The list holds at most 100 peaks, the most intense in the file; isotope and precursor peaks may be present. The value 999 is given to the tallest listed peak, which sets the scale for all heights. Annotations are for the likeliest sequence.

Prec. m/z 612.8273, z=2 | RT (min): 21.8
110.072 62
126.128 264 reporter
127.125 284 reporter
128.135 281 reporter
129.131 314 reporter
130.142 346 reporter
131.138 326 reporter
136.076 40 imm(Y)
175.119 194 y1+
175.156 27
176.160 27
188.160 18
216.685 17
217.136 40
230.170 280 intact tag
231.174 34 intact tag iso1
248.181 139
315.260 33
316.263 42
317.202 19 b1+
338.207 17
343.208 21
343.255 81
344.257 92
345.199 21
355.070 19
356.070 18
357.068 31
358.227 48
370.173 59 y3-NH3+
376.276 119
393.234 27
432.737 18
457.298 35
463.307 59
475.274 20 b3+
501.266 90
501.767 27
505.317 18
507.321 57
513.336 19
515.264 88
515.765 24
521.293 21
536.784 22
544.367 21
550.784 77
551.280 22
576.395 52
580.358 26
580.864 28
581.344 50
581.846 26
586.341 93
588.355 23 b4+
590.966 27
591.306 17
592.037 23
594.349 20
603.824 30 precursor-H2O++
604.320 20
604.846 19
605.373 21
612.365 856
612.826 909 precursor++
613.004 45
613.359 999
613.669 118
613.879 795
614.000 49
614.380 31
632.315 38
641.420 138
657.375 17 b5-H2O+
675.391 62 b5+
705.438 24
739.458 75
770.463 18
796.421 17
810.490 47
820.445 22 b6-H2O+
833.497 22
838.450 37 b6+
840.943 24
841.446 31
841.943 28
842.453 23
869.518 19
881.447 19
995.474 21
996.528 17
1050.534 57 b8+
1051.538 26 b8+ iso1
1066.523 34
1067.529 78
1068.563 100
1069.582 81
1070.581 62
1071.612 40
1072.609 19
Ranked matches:
* [+229.1629]-SASLSYPDR	0.99
Mods: a TMT 6/10/11-plex tag on the N-terminus | Elemental formula: C50[13C]4H86N13[15N]O18 | Precursor mass error: +4.2 ppm | Backbone bonds with an ion: 6 of 8 | Organism: Rattus norvegicus | Order not fixed by the main ion series: A2-S3, P7-D8

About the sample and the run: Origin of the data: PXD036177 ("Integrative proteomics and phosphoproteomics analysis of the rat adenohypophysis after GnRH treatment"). The material is from Rattus norvegicus. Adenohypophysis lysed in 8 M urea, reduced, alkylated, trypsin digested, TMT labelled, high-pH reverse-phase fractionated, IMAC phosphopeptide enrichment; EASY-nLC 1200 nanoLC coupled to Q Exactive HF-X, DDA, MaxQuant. The enzyme used for digestion was trypsin. Ion dissociation was performed by HCD.